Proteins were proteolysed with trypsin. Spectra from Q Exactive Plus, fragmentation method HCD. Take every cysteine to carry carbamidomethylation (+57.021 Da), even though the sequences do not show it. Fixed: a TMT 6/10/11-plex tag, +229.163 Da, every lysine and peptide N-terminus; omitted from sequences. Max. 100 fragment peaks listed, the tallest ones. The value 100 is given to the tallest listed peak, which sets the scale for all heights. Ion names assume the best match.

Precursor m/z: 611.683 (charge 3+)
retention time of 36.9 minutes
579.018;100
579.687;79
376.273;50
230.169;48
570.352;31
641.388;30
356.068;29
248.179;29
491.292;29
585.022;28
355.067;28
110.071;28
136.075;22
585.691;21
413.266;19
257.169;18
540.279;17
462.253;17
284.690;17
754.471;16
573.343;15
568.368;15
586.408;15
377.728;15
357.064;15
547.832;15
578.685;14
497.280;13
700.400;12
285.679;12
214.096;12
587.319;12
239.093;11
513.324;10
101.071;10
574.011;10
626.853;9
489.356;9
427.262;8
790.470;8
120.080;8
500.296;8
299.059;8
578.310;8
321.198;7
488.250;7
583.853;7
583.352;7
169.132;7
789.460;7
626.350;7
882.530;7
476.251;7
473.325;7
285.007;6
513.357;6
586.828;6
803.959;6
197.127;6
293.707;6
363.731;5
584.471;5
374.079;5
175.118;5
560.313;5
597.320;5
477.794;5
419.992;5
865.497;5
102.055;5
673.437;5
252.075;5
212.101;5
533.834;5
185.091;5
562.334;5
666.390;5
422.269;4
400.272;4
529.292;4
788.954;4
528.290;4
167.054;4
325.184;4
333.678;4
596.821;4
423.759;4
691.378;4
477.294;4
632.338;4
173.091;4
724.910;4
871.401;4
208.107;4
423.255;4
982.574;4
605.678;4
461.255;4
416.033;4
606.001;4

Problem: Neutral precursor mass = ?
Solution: By the relation M = (m/z − 1.00728) × 3, M is 1832.027 Da.

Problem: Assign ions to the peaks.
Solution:
| m/z | ion |
|---|---|
| 101.071 | imm(Q) |
| 110.071 | imm(H) |
| 230.169 | whole tag |
| 257.169 | y2(2+) |
| 284.690 | b3-98(2+) |
| 285.679 | y3(2+) |
| 321.198 | y4(2+) |
| 333.678 | b3(2+) |
| 376.273 | y1 |
| 377.728 | b4-98(2+) |
| 427.262 | b5-98(2+) |
| 476.251 | b5(2+) |
| 491.292 | b6-98(2+) |
| 540.279 | b6(2+) |
| 547.832 | b7-98(2+) |
| 568.368 | b3-98 |
| 570.352 | y3 |
| 579.018 | precursor-98(3+) |
| 583.352 | b8-98(2+) |
| 583.853 | b8-98(2+) isotope |
| 596.821 | b7(2+) |
| 597.320 | b7(2+) isotope |
| 605.678 | precursor-18(3+) |
| 606.001 | precursor-17(3+) |
| 632.338 | b8(2+) |
| 641.388 | y4 |
| 754.471 | y5 |
| 865.497 | y6-17 |
| 882.530 | y6 |

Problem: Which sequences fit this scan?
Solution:
  RLS[+79.9663]WVQLAGHK, 99%

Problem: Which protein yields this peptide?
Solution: Kinase (itpka, F1QC01), residues 173 to 183.

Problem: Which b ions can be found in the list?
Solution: b3, b5, b6, b7 and b8.

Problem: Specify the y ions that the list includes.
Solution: y1, y2, y3, y4, y5 and y6.

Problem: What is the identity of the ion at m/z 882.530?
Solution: The ion at m/z 882.530 is y6, corresponding to the last 6 residues (QLAGHK), charge 1+.